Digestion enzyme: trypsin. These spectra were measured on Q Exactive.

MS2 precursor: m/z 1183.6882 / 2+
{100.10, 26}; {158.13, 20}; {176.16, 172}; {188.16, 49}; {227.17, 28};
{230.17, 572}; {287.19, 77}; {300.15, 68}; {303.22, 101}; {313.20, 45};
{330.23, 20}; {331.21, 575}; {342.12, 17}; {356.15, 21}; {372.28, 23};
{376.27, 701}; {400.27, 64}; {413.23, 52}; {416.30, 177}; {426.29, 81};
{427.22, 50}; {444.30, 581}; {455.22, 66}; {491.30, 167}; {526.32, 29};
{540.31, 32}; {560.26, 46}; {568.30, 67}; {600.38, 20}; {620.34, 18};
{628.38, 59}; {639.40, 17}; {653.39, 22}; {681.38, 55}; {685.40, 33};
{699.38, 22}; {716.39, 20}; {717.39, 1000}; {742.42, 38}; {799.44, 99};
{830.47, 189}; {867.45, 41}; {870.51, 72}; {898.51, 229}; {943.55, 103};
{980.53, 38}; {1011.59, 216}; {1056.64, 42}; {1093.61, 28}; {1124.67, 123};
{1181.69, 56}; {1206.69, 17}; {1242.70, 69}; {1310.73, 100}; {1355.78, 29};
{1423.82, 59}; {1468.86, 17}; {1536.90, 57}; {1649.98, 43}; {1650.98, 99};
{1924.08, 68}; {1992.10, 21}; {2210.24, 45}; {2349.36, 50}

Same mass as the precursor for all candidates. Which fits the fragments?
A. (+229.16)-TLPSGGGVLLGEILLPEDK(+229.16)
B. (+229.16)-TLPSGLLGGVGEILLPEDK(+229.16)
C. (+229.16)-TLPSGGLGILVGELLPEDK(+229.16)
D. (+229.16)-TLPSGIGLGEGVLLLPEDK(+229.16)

A, sequence (+229.16)-TLPSGGGVLLGEILLPEDK(+229.16).

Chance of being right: 0.90
Peak identities: [(227.17, "int. LL"), (230.17, "tag ion"), (300.15, "int. LGE"), (303.22, "a1"), (331.21, "b1"), (342.12, "int. PED"), (356.15, "int. PSGGG"), (376.27, "y1"), (413.23, "int. LLGE"), (416.30, "a2"), (426.29, "b2-H2O"), (444.30, "b2"), (455.22, "int. PSGGGV"), (491.30, "y2"), (600.38, "a4"), (620.34, "y3"), (628.38, "b4"), (685.40, "b5"), (699.38, "y4-H2O"), (717.39, "y4"), (742.42, "b6"), (799.44, "b7"), (830.47, "y5"), (870.51, "a8"), (898.51, "b8"), (943.55, "y6"), (1011.59, "b9"), (1056.64, "y7"), (1124.67, "b10"), (1181.69, "b11"), (1242.70, "y9"), (1310.73, "b12"), (1355.78, "y10"), (1423.82, "b13"), (1468.86, "y11"), (1536.90, "b14"), (1649.98, "b15")]